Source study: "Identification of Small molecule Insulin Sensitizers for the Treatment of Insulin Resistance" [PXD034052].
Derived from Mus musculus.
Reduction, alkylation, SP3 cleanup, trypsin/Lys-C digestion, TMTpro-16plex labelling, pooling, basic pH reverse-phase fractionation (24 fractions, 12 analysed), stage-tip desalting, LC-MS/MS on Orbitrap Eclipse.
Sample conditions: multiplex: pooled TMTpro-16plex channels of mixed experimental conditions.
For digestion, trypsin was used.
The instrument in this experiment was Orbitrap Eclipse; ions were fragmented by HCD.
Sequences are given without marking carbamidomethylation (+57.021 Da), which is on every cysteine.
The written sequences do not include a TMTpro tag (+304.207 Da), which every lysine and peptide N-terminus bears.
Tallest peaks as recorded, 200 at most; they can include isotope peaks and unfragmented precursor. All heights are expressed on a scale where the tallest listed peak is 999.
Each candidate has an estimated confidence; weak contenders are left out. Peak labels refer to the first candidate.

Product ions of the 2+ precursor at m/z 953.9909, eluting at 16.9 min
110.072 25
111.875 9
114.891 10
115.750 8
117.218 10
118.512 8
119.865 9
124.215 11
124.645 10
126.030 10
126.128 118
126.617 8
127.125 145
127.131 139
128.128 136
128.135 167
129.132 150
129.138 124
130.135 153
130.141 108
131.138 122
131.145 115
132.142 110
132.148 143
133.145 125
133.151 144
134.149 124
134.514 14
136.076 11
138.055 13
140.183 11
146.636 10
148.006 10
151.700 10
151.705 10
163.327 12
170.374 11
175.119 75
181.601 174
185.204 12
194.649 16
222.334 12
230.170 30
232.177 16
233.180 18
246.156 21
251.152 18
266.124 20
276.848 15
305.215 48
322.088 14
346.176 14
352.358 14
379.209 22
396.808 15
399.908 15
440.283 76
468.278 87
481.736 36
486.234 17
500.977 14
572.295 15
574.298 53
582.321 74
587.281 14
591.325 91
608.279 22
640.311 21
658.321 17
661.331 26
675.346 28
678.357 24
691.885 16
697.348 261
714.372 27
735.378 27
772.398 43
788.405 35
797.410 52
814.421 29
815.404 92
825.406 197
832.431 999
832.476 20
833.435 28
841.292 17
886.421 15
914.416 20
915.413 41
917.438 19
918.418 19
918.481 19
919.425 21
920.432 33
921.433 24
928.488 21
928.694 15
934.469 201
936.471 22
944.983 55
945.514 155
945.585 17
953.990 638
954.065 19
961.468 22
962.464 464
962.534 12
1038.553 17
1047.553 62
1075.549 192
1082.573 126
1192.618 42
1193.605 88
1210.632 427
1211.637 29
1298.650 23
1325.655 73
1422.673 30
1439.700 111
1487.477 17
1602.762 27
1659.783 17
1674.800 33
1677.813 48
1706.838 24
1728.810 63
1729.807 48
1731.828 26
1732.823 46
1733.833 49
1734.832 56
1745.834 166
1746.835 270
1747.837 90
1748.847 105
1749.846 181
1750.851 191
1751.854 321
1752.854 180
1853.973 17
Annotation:
y1	175.119
y2	246.156
y5	591.325
y6	678.357
y7	735.378
y8	832.431
y9	945.514
y10	1082.573
y11	1210.632
y12	1325.655
y13	1439.700
b1	468.278
b2	582.321
b3	697.348
b4	825.406
b5	962.464
b6	1075.549
y5-NH3	574.298
y6-NH3	661.331
y8-H2O	814.421
y8-NH3	815.404
y9-NH3	928.488
y11-H2O	1192.618
y11-NH3	1193.605
y13-NH3	1422.673
b9-H2O	1298.650
a1	440.283
a4	797.410
a5	934.469
a6	1047.553
p-H2O++	944.983
p++	953.990
int. HI	251.152
int. QH	266.124
int. PFT	346.176
int. QHI	379.209
int. PGSPF	486.234
int. PGSPFT	587.281
imm H	110.072
imm Y	136.076
cleaved tag	305.215
reporter ion	126.128
reporter ion	127.125
reporter ion	127.131
reporter ion	128.128
reporter ion	128.135
reporter ion	129.132
reporter ion	129.138
reporter ion	130.135
reporter ion	130.141
reporter ion	131.138
reporter ion	131.145
reporter ion	132.142
reporter ion	132.148
reporter ion	133.145
reporter ion	133.151
reporter ion	134.149
y8 M+1	833.435
y11 M+1	1211.637
Sequences that fit:
1) YNDQHIPGSPFTAR	99%
Formula: C79[13C]7H128N22[15N]2O25 | Monoisotopic mass: 1905.9658 Da | Intensity explained: 70% | Cleavages seen: 11 of 13 | Species: Mus musculus | Residues whose order the peaks leave open: P10-T12